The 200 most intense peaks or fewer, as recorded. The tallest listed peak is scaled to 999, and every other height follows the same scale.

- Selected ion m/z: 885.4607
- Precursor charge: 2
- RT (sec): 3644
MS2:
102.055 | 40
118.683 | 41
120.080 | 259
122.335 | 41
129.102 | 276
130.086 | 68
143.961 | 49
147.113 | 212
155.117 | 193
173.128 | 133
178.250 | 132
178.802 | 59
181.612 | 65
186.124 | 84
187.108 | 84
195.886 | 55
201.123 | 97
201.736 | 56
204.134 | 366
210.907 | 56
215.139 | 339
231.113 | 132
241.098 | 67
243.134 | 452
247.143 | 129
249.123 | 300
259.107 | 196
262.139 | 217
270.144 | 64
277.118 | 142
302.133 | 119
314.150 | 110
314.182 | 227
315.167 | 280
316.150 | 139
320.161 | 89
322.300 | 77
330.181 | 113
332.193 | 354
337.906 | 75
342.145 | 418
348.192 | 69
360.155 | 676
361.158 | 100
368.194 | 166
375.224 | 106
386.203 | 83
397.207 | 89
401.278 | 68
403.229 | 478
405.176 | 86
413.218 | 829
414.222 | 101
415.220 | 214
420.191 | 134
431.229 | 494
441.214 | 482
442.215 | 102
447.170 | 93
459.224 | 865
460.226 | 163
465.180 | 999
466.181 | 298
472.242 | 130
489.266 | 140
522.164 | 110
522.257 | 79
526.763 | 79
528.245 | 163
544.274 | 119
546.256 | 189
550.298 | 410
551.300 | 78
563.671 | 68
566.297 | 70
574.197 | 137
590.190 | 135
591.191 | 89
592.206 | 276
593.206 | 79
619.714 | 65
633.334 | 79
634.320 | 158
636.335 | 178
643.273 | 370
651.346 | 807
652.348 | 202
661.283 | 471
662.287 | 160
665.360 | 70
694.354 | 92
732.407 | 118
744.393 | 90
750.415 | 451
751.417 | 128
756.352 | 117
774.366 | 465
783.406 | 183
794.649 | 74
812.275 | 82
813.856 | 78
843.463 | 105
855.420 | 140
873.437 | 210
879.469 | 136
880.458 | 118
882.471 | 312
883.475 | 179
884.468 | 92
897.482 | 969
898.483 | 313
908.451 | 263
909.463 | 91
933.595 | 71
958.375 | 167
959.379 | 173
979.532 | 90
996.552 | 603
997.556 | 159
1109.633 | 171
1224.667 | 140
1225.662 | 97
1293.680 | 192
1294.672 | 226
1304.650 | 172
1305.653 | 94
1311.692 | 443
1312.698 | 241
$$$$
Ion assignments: 147.113 y1 +K | 204.134 y2 +G | 332.193 y3 +Q | 403.229 y4 +A | 550.298 y5 +F | 651.346 y6 +T | 750.415 y7 +V | 897.482 y8 +F | 996.552 y9 +V | 1109.633 y10 +L | 1224.667 y11 +D | 1311.692 y12 +S | 259.107 b2 +[Glu->pyro-Glu]-EF | 360.155 b3 +T | 459.224 b4 +V | 546.256 b5 +S | 661.283 b6 +D | 774.366 b7 +L | 873.437 b8 +V | 129.102 y1-H2O | 130.086 y1-NH3 | 186.124 y2-H2O | 187.108 y2-NH3 | 314.182 y3-H2O | 315.167 y3-NH3 | 386.203 y4-NH3 | 633.334 y6-H2O | 634.320 y6-NH3 | 732.407 y7-H2O | 879.469 y8-H2O | 880.458 y8-NH3 | 979.532 y9-NH3 | 1293.680 y12-H2O | 1294.672 y12-NH3 | 241.098 b2-H2O | 342.145 b3-H2O | 441.214 b4-H2O | 528.245 b5-H2O | 643.273 b6-H2O | 756.352 b7-H2O | 855.420 b8-H2O | 231.113 a2 | 431.229 a4 | 173.128 internal-TV-CO | 201.123 internal-TV | 247.143 internal-VF | 249.123 internal-FT | 302.133 internal-VSD | 316.150 internal-SDL | 320.161 internal-TFA | 330.181 internal-FTV-H2O | 348.192 internal-FTV | 415.220 internal-VSDL | 102.055 Imm-E | 120.080 Imm-F | 361.158 b3 isotope | 442.215 b4-H2O isotope | 460.226 b4 isotope | 551.300 y5 isotope | 652.348 y6 isotope | 662.287 b6 isotope | 751.417 y7 isotope | 898.483 y8 isotope | 997.556 y9 isotope | 1225.662 y11 isotope | 1312.698 y12 isotope
Best hit: [Glu->pyro-Glu]-EFTVSDLVFVTFAQGK
Match confidence: 75%
Other contenders: none found
Measured neutral mass: 1768.907 Da

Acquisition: Species sampled: Prevotella intermedia ATCC 25611 = DSM 20706. Experimental condition: strain: ATCC 25611. Proteins were subjected to digestion with trypsin. The peptides were measured on Orbitrap Fusion Lumos.